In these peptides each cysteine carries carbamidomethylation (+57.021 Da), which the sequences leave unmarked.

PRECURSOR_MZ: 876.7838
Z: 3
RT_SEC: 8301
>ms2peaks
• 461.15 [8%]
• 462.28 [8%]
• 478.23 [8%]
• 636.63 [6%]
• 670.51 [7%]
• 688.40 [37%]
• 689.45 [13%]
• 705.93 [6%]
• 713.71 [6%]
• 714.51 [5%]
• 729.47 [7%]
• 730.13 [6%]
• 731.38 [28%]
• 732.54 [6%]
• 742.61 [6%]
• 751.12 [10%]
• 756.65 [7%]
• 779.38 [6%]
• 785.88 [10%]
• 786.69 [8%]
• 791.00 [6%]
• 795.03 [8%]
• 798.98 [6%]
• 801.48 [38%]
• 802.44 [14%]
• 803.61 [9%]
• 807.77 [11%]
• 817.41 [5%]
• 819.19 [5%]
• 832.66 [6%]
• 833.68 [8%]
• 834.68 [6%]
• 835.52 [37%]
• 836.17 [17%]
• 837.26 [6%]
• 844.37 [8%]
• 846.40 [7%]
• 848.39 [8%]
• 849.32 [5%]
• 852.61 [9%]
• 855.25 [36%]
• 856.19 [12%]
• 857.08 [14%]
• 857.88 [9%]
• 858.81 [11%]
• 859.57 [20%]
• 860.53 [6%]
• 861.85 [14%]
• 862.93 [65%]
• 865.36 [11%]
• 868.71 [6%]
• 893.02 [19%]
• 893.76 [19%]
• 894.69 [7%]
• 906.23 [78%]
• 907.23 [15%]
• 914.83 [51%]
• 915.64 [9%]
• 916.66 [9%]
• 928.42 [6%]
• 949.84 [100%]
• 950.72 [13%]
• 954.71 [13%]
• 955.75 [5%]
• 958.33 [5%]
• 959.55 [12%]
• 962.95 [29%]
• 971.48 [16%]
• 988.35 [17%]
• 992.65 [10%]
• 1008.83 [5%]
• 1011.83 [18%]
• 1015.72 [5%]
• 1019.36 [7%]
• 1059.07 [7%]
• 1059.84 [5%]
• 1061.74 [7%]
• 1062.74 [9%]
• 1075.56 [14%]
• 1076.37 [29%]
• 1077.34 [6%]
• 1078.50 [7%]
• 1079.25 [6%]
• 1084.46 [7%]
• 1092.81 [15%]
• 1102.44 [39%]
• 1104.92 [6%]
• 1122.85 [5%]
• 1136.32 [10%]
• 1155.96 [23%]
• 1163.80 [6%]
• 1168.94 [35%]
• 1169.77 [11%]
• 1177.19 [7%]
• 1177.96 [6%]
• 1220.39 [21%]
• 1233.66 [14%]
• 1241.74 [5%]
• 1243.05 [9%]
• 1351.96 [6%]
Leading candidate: [+43.0058]-RYDELPVRELWLVDIPEGEEK (0.80)
Interpreted peaks:
461.15 b3-17
462.28 y4
478.23 b3
688.40 y6
689.45 y6 M+1
751.12 b11^2
801.48 y7
802.44 y7 M+1
807.77 b12^2
817.41 b6
857.08 y14^2 or b13^2
914.83 b14^2
971.48 b15^2
1011.83 y17^2
1076.37 y18^2
1177.19 b19^2
1241.74 b20^2

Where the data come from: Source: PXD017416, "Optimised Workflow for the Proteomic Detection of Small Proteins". Species of origin: Bacillus subtilis subsp. subtilis str. 168. Sample conditions: strain: 168 trp+; material: cells; extract: Lys-C digest; method: LTQ Orbitrap Elite, CID. The technique used to fragment the peptides was CID. Fragment tolerance: 0.5 m/z.